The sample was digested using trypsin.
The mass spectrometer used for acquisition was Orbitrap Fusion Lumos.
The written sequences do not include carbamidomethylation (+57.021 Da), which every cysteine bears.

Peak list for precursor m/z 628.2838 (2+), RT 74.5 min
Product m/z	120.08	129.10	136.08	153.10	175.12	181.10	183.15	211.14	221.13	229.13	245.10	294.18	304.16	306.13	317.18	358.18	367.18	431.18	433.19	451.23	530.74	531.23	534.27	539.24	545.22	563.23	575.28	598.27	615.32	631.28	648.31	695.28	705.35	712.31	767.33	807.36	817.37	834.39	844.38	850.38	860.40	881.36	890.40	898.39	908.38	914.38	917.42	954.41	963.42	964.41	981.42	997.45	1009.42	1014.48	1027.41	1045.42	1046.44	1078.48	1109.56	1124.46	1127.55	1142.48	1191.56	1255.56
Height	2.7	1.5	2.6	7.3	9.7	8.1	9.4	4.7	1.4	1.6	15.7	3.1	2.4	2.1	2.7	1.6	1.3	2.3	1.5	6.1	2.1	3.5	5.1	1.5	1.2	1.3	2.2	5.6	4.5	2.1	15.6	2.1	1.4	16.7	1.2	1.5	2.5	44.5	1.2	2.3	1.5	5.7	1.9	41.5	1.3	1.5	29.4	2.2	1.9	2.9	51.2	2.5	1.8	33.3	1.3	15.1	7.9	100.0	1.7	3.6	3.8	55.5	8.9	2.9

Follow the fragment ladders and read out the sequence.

Precursor at m/z 628.2838 and 2+, hence neutral mass 1254.553 Da.

From the C-terminus, the y series, with water plus one proton (19.018) as its origin:
y1 175.12: +156.10 = R
y2 304.16: +129.04 = E
y3 451.23: +147.07 = F
y4 598.27: +147.04 = M(+15.99)
y5 712.31: +114.04 = N
y6 898.39: +186.08 = W
y7 1045.42: +147.03 = M(+15.99)
y8 1142.48: +97.06 = P
End of the y ladder to MH+: 113.08 = L/I

Beginning at a proton (1.007), read the b ions from the N-terminus:
b2 211.14: +210.13 = possibly L/I + P
b3 358.18: +147.04 = M(+15.99)

The matching sequence is LPM(ox)WNM(ox)FER, which has a calculated mass of 1254.553 Da. The mass differences alone cannot distinguish L from I.

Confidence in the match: 95%
Peak assignments:
  120.08 imm F
  175.12 y_1
  183.15 a_2
  211.14 b_2
  294.18 b_3-CH4SO
  304.16 y_2
  358.18 b_3
  431.18 PM(ox)W internal
  451.23 y_3
  534.27 y_4-CH4SO
  545.22 PM(ox)WN internal
  563.23 y_8-NH3(2+)
  598.27 y_4
  648.31 y_5-CH4SO
  695.28 y_5-NH3
  712.31 y_5
  834.39 y_6-CH4SO
  881.36 y_6-NH3
  898.39 y_6
  981.42 y_7-CH4SO
  1027.41 y_7-H2O
  1045.42 y_7
  1078.48 y_8-CH4SO
  1124.46 y_8-H2O
  1142.48 y_8
  1255.56 parent